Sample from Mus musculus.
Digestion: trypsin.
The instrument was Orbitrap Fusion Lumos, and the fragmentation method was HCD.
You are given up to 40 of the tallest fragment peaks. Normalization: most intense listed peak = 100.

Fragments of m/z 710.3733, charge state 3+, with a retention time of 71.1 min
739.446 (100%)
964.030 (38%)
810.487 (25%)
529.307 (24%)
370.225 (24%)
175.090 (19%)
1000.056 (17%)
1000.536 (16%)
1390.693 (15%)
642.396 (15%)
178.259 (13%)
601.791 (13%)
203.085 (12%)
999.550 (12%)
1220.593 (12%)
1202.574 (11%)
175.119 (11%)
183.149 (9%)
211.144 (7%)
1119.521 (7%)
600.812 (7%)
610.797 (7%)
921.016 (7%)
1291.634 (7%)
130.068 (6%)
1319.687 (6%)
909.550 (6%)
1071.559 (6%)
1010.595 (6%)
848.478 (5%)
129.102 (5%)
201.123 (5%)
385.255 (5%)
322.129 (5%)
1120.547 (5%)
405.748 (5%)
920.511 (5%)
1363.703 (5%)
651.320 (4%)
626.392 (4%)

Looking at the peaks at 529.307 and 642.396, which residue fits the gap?
The match is leucine or isoleucine (L/I): gap 113.089, residue mass 113.084.

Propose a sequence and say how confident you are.
MASGSWRPFVTVAPLGSPLR (0.90)

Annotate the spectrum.
739.446,y7
964.030,y18^2+
810.487,y8
529.307,y5
370.225,y7^2+
175.090,a2
1000.056,y19^2+ 13C
1390.693,b13
642.396,y6
601.791,b11-H2O^2+
203.085,b2
999.550,y19^2+
1220.593,b11
1202.574,b11-H2O
175.119,y1
183.149,int(PL-CO)
211.144,int(PL)
1119.521,b10
610.797,b11^2+
921.016,y17^2+ 13C
909.550,y9
1010.595,y10
848.478,y15^2+
201.123,int(VT)
385.255,y3
405.748,y8^2+
920.511,y17^2+
651.320,b12-H2O^2+

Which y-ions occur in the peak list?
y1, y3, y5, y6, y7, y8, y9, y10, y15, y17, y18 and y19.

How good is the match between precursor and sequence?
Calculated m/z 710.3823 implies an error of -12.7 ppm.

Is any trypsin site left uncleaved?
No.